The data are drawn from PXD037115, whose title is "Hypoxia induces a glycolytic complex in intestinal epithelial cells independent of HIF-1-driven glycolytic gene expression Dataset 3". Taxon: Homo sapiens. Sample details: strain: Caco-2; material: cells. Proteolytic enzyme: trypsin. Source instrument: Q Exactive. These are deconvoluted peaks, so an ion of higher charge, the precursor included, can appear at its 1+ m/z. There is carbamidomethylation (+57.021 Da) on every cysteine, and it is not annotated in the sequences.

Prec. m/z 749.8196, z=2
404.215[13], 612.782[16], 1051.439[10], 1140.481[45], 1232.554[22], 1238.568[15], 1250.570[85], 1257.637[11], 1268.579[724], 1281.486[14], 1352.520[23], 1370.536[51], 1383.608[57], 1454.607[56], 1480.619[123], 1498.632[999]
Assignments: y12-18 1250.570, y12 1268.579, b12 1281.486, b13 1352.520, y13 1383.608, precursor 1498.632
Best hit: DDPSQSTNVLGEAK and a calcium ion in place of two protons (+37.947 Da), position not fixed by the fragments
Est. probability: 40%
Alternative assignments: another sequence or form - 60%
Precursor neutral mass: 1497.625 Da